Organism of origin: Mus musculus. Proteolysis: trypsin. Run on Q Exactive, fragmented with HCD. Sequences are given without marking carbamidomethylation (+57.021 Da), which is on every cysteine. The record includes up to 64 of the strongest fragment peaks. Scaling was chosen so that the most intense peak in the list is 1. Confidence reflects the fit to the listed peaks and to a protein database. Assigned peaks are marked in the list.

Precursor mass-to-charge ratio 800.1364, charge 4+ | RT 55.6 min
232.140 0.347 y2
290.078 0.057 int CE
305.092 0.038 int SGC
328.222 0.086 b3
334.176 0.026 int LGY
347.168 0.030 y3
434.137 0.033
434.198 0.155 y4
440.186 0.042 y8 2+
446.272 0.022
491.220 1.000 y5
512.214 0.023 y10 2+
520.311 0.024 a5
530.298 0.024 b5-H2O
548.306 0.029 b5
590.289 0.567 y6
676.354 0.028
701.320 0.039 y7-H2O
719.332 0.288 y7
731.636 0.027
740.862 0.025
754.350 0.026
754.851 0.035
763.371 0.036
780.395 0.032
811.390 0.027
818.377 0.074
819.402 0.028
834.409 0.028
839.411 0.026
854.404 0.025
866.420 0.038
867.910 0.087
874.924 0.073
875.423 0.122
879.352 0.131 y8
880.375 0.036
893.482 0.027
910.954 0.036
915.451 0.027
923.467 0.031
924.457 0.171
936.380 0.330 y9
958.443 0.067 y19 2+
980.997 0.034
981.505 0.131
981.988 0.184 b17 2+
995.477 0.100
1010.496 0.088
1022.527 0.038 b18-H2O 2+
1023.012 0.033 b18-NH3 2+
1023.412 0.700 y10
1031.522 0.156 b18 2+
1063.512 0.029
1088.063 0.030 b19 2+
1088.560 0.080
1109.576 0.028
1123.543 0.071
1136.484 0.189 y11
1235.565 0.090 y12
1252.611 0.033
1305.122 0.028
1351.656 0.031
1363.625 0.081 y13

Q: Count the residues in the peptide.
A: 29 residues in total.

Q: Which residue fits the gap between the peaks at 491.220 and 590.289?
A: The spacing of 99.069 matches valine (V), whose residue mass is 99.068.

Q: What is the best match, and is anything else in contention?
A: TLLGYYNQSK[GG]GGSHTIQVISGCEVGSDGR
Confidence in the match: 99%
Not ruled out: nothing close

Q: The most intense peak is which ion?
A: m/z 491.220, ion y5, the last 5 residues (GSDGR), charge 1+.